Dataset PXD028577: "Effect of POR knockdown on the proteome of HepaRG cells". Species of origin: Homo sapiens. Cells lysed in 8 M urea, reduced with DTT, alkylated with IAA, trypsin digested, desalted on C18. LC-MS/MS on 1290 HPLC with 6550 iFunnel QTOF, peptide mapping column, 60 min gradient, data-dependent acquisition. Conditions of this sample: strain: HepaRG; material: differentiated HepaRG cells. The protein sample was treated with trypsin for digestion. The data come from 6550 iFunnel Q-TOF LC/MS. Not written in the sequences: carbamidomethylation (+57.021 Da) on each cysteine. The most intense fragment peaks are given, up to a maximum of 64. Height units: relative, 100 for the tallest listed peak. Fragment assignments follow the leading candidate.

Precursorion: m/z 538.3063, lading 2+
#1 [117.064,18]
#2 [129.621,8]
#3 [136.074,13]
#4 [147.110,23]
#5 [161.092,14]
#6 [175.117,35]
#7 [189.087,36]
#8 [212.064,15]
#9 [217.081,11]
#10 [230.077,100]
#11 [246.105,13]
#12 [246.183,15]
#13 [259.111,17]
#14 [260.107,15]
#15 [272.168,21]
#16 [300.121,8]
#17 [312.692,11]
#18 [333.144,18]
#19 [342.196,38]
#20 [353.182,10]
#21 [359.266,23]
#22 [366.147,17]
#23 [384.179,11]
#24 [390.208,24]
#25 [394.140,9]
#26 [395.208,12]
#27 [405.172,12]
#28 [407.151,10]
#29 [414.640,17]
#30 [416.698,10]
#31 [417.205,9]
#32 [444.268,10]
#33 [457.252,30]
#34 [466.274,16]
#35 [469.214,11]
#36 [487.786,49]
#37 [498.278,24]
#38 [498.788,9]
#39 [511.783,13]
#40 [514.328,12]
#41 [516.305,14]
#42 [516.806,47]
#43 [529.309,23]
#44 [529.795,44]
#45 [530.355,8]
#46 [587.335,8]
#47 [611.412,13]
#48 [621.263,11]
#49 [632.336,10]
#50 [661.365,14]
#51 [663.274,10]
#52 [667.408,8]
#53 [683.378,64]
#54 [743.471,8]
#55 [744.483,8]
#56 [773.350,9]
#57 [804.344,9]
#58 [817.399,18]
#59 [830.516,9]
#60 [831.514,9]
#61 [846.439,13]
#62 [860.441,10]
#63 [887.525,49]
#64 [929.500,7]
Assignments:
| m/z | ion |
|---|---|
| 147.110 | y1 +K |
| 246.183 | y2 +V |
| 359.266 | y3 +I |
| 830.516 | y7 |
| 887.525 | y8 +G |
| 444.268 | y8²⁺ |
| 487.786 | y9²⁺ +S |
| 189.087 | b2 +TS |
| 246.105 | b3 +G |
| 929.500 | b9 |
| 161.092 | a2 |
| 529.309 | precursor-H2O²⁺ |
| 529.795 | precursor-NH3²⁺ |
| 831.514 | y7 isotope |
Best match: TSGNSVK(carb)IVK (confidence 0.85)
Modifications: carbamylation on K7
Molecular formula: C45H82N14O16
Theoretical neutral mass: 1074.6033 Da
Taxon: Homo sapiens
Precursor neutral mass: 1074.598 Da